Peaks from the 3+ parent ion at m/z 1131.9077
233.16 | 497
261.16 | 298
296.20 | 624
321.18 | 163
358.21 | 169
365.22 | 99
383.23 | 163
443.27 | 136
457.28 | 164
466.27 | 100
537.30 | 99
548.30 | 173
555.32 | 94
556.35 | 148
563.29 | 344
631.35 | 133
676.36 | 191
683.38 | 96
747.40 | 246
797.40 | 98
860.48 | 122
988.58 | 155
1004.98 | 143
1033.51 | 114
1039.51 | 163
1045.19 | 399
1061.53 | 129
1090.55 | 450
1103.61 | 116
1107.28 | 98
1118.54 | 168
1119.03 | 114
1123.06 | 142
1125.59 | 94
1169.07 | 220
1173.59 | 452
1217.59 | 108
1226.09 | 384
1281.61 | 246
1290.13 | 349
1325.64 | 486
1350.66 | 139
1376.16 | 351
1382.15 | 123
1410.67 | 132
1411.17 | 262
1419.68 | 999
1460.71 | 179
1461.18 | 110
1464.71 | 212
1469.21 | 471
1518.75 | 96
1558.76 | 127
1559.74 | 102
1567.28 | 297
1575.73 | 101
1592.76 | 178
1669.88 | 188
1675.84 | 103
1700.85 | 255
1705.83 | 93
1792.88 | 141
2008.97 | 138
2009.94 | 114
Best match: FLPVVSTAQNTNLSESIQNC[Carbamidomethyl]SDKLAQNLSSK 99%
Modifications: carbamidomethylation on C20
Chemical formula: C143H237N41O52S
Theoretical neutral mass: 3392.6882 Da
Explained intensity: 74%
Cleavages seen: 24 of 30
Protein match: RecQ-like DNA helicase BLM (Blm, O88700)
Residues: 615-645
Taxon: Mus musculus
Neutral mass: 3392.701 Da
Fragment annotation: {"y3": 321.18, "y5": 548.30, "y6": 676.36, "y7": 747.40, "y8": 860.48, "y9": 988.58, "y10": 1103.61, "y12": 1350.66, "y13": 1464.71, "y14": 1592.76, "y15": 1705.83, "y16": 1792.88, "y18": 2008.97, "y18++": 1004.98, "y19++": 1061.53, "y20++": 1118.54, "y21++": 1169.07, "y22++": 1226.09, "y23++": 1290.13, "y24++": 1325.64, "y25++": 1376.16, "y26++": 1419.68, "y27++": 1469.21, "y28++": 1518.75, "y29++": 1567.28, "y29+++": 1045.19, "b2": 261.16, "b3": 358.21, "b4": 457.28, "b5": 556.35, "y14-NH3": 1575.73, "y22-NH3++": 1217.59, "y23-NH3++": 1281.61, "y26-H2O++": 1410.67, "y26-NH3++": 1411.17, "y27-NH3++": 1460.71, "y29-NH3++": 1558.76, "a2": 233.16, "int. PVV": 296.20, "int. PVVS": 383.23, "int. PVVSTA": 555.32, "y20++ M+1": 1119.03, "y18 M+1": 2009.94}

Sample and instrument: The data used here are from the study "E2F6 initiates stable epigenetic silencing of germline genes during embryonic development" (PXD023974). Biological source: Mus musculus. Experimental condition: strain: E14TG2a embryonic stem cells; material: nuclear extract; genotype: control (no tagged E2F6); treatment: anti-HA immunoprecipitation. Run on Q Exactive Plus.